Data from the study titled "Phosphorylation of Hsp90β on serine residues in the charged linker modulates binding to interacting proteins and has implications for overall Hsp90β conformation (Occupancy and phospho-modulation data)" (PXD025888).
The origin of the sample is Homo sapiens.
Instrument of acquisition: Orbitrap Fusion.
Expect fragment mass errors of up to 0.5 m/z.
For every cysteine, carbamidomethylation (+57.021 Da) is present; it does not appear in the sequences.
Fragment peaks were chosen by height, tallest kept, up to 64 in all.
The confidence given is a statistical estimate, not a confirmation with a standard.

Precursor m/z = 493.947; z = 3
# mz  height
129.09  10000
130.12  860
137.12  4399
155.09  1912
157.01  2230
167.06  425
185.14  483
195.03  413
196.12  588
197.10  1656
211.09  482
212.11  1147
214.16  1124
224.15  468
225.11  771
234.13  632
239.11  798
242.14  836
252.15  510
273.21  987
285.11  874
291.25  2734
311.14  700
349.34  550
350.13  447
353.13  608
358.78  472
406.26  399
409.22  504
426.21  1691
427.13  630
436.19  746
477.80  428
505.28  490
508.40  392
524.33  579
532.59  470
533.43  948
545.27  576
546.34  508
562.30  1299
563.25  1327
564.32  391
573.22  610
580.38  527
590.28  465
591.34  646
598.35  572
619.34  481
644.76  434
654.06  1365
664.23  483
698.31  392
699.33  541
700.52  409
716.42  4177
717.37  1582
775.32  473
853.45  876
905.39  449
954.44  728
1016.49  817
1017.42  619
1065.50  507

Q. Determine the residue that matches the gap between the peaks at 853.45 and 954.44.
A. A residue mass of 101.05, that of threonine (T), matches the observed gap of 100.99.

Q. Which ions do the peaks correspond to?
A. 155.09 [y1] | 291.25 [y2] | 406.26 [y3] | 505.28 [y4] | 619.34 [y5] | 716.42 [y6] | 358.78 [y6++] | 853.45 [y7] | 954.44 [y8] | 477.80 [y8++] | 598.35 [y10++] | 157.01 [b2] | 285.11 [b3] | 137.12 [y1-H2O] | 273.21 [y2-H2O] | 699.33 [y6-NH3] | 1065.50 [y9-NH3] | 129.09 [a2] | 717.37 [y6 isotope]

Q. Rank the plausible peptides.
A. GVQLQTHPNVDK[Label:13C(6)15N(2)]K[Label:13C(6)15N(2)] (confidence 0.99)

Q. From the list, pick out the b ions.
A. b2 and b3.

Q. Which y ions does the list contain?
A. y1, y2, y3, y4, y5, y6, y7, y8 and y10.

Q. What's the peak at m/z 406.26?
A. Ion y3 is the peak at m/z 406.26: the last 3 residues (DKK), charge 1+.